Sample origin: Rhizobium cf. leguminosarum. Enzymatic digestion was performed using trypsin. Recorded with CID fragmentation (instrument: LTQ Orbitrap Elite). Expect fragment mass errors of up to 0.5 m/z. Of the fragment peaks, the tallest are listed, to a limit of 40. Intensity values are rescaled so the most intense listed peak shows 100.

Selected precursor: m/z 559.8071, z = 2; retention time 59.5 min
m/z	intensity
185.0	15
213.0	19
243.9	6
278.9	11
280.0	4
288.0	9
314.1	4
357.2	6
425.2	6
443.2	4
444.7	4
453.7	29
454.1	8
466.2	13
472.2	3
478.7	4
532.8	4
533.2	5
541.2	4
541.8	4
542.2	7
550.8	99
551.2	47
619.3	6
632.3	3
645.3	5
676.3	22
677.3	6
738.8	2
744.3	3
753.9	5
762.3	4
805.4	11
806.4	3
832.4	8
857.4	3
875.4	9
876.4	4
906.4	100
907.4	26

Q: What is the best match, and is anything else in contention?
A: LVTEGFDLPK (0.99)

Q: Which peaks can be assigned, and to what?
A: 357.2 [y3], 472.2 [y4], 676.3 [y6], 805.4 [y7], 906.4 [y8], 453.7 [y8++], 213.0 [b2], 314.1 [b3], 443.2 [b4], 762.3 [b7], 875.4 [b8], 425.2 [b4-H2O], 744.3 [b7-H2O], 857.4 [b8-H2O], 185.0 [a2], 550.8 [prec-H2O++], 677.3 [y6 M+1], 806.4 [y7 M+1], 876.4 [b8 M+1], 907.4 [y8 M+1]

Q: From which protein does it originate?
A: Alanine--tRNA ligase (alaS, P24075, Rhizobium leguminosarum), residues 113 to 122; number of other genes with the same peptide: 1.